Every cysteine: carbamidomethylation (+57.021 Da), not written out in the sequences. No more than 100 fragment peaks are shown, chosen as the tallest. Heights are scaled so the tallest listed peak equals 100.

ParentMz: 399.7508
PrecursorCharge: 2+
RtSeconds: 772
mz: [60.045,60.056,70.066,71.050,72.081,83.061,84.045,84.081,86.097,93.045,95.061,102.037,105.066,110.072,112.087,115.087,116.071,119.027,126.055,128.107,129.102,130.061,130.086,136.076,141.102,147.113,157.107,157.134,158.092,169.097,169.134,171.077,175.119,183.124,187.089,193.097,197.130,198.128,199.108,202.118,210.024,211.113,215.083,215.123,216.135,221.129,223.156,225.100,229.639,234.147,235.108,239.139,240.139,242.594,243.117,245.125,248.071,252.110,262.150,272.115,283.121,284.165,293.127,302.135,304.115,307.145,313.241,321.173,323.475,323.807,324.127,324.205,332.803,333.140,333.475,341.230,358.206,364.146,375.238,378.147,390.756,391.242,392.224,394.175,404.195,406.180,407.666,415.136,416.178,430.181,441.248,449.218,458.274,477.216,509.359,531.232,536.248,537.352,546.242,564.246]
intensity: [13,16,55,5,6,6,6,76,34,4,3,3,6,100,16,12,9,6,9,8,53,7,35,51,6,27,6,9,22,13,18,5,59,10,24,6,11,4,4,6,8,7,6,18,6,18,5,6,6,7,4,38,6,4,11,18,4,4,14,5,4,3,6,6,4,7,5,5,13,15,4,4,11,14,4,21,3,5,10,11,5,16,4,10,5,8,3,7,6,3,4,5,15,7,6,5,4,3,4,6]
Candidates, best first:
- RAIPVSR (weak, 55%)
Measured neutral mass: 797.487 Da
Fragment matches: 60.045 (Imm-S); 70.066 (Imm-P); 72.081 (Imm-V); 86.097 (Imm-L/I); 112.087 (Imm-R-NH3); 157.107 (y1-H2O); 158.092 (y1-NH3); 175.119 (y1); 221.129 (y4-NH3(2+)); 229.639 (y4(2+)); 245.125 (y2-NH3); 262.150 (y2); 324.205 (b3-NH3); 341.230 (b3); 391.242 (p-NH3(2+)); 441.248 (y4-NH3); 458.274 (y4); 509.359 (a5); 537.352 (b5)

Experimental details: Sample: Mus musculus. The study asks how diabetes changes the retinal proteome and O-glycoproteome in mice. Retinas from streptozotocin-induced diabetic and vehicle-treated control mice were taken 12 weeks after injection and analysed by global GeLC-MS/MS proteomics, with a separate O-glycan enriched workflow. Conditions of this sample: strain: C57BL/6J; material: retina; extract: global proteome (no glycan enrichment). The protease here was trypsin. How were the spectra acquired? On LTQ Orbitrap Velos, using HCD.